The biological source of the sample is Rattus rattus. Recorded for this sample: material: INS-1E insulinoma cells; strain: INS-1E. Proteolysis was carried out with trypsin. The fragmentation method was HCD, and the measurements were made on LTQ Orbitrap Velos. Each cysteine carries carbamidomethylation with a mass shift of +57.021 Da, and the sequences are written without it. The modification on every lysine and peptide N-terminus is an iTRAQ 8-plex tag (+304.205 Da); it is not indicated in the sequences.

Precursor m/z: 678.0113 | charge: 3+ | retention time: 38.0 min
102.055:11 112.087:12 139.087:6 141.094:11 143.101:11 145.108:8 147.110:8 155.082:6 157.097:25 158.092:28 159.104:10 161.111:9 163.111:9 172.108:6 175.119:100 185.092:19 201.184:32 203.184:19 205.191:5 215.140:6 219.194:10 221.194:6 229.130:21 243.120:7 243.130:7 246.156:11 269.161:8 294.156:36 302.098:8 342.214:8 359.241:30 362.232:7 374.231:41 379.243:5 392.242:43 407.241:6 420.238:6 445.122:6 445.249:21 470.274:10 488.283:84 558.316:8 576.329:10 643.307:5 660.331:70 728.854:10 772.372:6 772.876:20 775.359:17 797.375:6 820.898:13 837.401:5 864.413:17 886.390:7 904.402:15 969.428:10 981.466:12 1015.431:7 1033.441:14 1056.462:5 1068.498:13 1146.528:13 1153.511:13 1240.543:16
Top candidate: SPSPGRLEEDGDELAR
Estimated probability: 99%
Modifications: only the fixed ones
Chemical formula: C77[13C]7H138N25[15N]O32
Calculated mass: 2031.0176 Da
Share of listed intensity explained: 63%
Backbone bonds with an ion: 12 of 15
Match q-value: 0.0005
Protein: Oxygen-dependent coproporphyrinogen-III oxidase, mitochondrial (Cpox, Q3B7D0)
Protein positions: 99-114
Order taken from the database: P4-R6, G11-D12
Identified fragments: 102.055 imm. E, 112.087 imm. R-NH3, 155.082 PG internal, 157.097 PS-CO internal, 158.092 y1-NH3, 175.119 y1, 185.092 PS internal, 215.140 LE-CO internal, 229.130 y2-NH3, 243.130 LE internal, 246.156 y2, 302.098 EDG internal, 342.214 y3-NH3, 359.241 y3, 392.242 b1, 470.274 y4-H2O, 488.283 y4, 558.316 b3-H2O, 576.329 b3, 643.307 y6-NH3, 660.331 y6, 728.854 y13++, 772.372 y14++, 772.876 b12++, 775.359 y7, 820.898 y15++, 837.401 b13++, 886.390 y8-H2O, 904.402 y8, 1015.431 y9-H2O, 1033.441 y9, 1146.528 y10